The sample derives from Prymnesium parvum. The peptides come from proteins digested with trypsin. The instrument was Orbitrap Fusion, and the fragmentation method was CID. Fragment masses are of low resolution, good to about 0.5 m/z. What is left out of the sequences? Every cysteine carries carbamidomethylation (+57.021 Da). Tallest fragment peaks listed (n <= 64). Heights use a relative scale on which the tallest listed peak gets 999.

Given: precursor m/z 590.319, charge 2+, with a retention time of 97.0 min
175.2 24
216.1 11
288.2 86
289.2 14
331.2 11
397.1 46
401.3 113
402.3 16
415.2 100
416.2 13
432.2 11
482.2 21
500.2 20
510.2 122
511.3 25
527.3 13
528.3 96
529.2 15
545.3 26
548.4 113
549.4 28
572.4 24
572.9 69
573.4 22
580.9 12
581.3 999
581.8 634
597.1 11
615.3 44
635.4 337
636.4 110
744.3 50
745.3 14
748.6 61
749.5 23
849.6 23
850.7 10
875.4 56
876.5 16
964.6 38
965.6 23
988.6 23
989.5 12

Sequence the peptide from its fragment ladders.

In neutral form, the 2+ precursor at m/z 590.319 has a mass of 1178.623 Da.

The y-ion series, read from the C-terminus, with a start of 19.018 (water plus a proton):
y1 175.2: +156.2 = R
y2 288.2: +113.0 = L/I
y3 401.3: +113.1 = L/I
y4 548.4: +147.1 = F
y5 635.4: +87.0 = S
y6 748.6: +113.2 = L/I
y7 849.6: +101.0 = T
y8 964.6: +115.0 = D
From the end of the y ladder to the whole peptide (MH+): 215.0 = tentatively K/Q + S, or N + T, order unknown

Series: b; read from: N-terminus; start: a proton (1.007):
b2 216.1: +215.1 = tentatively K/Q + S, or N + T, order unknown
b3 331.2: +115.1 = D
b4 432.2: +101.0 = T
b5 545.3: +113.1 = L/I

Sequence with mass gaps: <215.1>DTLSFLLR. Read L as L or I.

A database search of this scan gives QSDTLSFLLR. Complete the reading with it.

215.1 Da is QS, whose residues add up to 215.091.
The peptide's calculated mass is 1178.630 Da.

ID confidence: 99%
Fragment ions:
parent-18^2: 581.3
y5: 635.4
y3: 401.3
y4: 548.4
y5 13C: 636.4
b4-17: 415.2
b5-17: 528.3
y2: 288.2
y6: 748.6
b8-17: 875.4
b6-17: 615.3
y8: 964.6
y4 13C: 549.4
b5: 545.3
y1: 175.2
y8 13C: 965.6
b9-17: 988.6
y6 13C: 749.5
y7: 849.6
y3 13C: 402.3
b8-17 13C: 876.5
b5-17 13C: 529.2
b4-17 13C: 416.2
b5-18: 527.3
b9-17 13C: 989.5
b4: 432.2
b2: 216.1
b3: 331.2
y7 13C: 850.7